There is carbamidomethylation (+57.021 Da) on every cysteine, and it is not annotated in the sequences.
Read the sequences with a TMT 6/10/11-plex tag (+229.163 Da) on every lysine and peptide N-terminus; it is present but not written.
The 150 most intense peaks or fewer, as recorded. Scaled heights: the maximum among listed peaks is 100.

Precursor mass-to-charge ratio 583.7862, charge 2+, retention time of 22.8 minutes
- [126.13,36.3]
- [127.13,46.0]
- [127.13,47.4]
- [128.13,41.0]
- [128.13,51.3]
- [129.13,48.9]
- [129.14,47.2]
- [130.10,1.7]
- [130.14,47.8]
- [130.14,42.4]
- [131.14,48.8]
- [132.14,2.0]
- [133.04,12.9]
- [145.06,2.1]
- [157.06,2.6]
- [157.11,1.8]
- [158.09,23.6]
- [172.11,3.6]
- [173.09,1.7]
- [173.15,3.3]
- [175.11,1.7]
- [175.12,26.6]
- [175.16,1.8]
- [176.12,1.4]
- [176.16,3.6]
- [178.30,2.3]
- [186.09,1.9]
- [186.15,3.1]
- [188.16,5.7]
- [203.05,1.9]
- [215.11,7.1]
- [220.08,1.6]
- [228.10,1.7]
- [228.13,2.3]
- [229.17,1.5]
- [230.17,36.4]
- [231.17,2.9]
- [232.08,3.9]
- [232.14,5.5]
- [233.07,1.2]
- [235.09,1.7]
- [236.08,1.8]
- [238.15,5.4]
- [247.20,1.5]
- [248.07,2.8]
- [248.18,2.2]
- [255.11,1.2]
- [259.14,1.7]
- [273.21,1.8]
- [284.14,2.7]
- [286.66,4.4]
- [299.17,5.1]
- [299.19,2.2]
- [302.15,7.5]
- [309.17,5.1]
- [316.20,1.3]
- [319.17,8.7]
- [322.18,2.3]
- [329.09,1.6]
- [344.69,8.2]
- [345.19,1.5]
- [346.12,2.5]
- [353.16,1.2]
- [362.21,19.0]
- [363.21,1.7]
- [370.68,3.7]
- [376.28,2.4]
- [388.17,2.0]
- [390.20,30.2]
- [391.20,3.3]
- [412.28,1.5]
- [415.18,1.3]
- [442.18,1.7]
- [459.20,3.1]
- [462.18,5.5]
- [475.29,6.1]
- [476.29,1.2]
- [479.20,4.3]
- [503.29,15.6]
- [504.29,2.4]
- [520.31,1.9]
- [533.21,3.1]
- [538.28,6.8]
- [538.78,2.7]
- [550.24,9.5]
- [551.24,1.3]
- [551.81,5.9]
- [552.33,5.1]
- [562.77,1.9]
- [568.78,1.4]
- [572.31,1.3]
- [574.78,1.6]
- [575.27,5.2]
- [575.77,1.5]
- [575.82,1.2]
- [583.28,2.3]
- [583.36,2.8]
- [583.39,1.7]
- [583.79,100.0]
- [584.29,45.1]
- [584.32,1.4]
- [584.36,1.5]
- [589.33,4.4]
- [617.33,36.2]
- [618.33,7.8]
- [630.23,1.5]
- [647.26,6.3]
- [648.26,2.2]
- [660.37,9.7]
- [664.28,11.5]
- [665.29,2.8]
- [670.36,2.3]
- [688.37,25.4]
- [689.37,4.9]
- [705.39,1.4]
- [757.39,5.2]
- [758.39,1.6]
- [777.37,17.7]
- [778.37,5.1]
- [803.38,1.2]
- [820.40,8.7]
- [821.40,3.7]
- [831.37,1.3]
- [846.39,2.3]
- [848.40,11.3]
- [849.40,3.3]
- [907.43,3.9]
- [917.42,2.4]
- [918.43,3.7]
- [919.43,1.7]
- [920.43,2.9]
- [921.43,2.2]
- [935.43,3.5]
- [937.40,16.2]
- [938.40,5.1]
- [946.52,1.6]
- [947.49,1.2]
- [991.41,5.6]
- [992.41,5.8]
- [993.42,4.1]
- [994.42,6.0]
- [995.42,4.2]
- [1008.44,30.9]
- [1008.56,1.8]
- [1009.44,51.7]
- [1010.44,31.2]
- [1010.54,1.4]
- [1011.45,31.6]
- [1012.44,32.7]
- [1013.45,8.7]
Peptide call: CLNACSGR, almost certain, 99%
Theoretical neutral mass: 1165.5535 Da
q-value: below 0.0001
Source protein: Tenascin-R (Tnr, Q8BYI9)
Position in protein: 297-304
Fragment annotation: 583.79 [precursor^2+] | 128.13 [reporter ion] | 129.13 [reporter ion] | 131.14 [reporter ion] | 130.14 [reporter ion] | 127.13 [reporter ion] | 129.14 [reporter ion] | 127.13 [reporter ion] | 584.29 [precursor^2+ isotope] | 130.14 [reporter ion] | 128.13 [reporter ion] | 230.17 [tag ion] | 126.13 [reporter ion] | 617.33 [b3] | 390.20 [b1] | 175.12 [y1] | 688.37 [b4] | 158.09 [y1-NH3] | 362.21 [a1] | 777.37 [y7] | 503.29 [b2] | 133.04 [imm C(cam)] | 664.28 [y6] | 848.40 [b5] | 660.37 [a4] | 550.24 [y5] | 820.40 [a5] | 319.17 [y3] | 618.33 [b3 isotope] | 302.15 [y3-NH3] | 215.11 [y2-NH3] | 647.26 [y6-NH3] | 475.29 [a2] | 232.14 [y2] | 462.18 [y4-NH3] | 575.27 [precursor-NH3^2+] | 299.17 [internal LNA] | 778.37 [y7 isotope] | 689.37 [b4 isotope] | 589.33 [a3] | 479.20 [y4] | 907.43 [a6] | 232.08 [internal AC] | 821.40 [a5 isotope] | 935.43 [b6] | 849.40 [b5 isotope] | 391.20 [b1 isotope] | 533.21 [y5-NH3] | 459.20 [internal LNAC] | 231.17 [tag ion isotope] | 665.29 [y6 isotope] | 248.07 [internal CS] | 346.12 [internal NAC] | 504.29 [b2 isotope] | 917.42 [b6-H2O] | 228.13 [internal LN] | 670.36 [b4-H2O] | 648.26 [y6-NH3 isotope] | 145.06 [internal SG] | 132.14 [reporter ion isotope] | 186.09 [internal NA] | 157.11 [y1-H2O] | 363.21 [a1 isotope] | 220.08 [internal CS-CO] | 574.78 [precursor-H2O^2+] | 575.77 [precursor-NH3^2+ isotope] | 176.12 [y1 isotope] | 831.37 [b5-NH3] | 551.24 [y5 isotope] | 476.29 [a2 isotope]

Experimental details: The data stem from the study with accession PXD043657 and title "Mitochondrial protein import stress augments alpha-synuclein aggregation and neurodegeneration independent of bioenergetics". Material from Mus musculus was analysed. Sample conditions: material: spinal cord, Triton X-100 insoluble fraction; extract: 0.5% Triton X-100 insoluble fraction. Digested with trypsin. The experiment used Orbitrap Fusion Lumos as its mass spectrometer.